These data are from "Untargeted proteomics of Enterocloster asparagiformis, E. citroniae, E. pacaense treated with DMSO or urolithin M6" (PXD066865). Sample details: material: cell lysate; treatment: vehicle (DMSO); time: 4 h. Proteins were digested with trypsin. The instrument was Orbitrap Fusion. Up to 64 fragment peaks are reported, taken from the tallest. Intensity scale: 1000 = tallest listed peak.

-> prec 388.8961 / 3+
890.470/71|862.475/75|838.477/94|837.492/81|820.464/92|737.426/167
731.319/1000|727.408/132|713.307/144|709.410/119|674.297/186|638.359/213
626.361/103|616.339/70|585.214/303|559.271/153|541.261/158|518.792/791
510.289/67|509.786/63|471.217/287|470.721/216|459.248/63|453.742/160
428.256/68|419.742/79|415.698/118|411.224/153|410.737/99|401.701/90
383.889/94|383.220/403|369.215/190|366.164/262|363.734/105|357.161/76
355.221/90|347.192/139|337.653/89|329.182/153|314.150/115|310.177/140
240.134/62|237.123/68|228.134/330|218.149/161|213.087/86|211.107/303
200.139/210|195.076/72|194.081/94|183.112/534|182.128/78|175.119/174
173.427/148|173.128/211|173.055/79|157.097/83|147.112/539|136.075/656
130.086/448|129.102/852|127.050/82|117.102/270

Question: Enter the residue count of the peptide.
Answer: Length: 10 residues.

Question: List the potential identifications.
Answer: KLREAGVTYK
Confidence: firm, 99%

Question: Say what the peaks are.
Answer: y1-H2O 129.102 | y9^2+ 518.792 | immonium Y 136.075 | y1 147.112 | y1-NH3 130.086 | p-NH3^3+ 383.220 | internal AGV 228.134 | y6 638.359 | b7-NH3^2+ 369.215 | b7-NH3 737.426 | y8-NH3^2+ 453.742 | internal AGVT 329.182 | y3 411.224 | y2 310.177 | b8-NH3 838.477 | b8-H2O 837.492 | b8-NH3^2+ 419.742 | b8^2+ 428.256 | y4 510.289 | b9^2+ 509.786

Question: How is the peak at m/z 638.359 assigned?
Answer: m/z 638.359: y6, the last 6 residues (AGVTYK), charge 1+.

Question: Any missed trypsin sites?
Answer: Missed cleavages: 2; C-terminal to K1 and R3.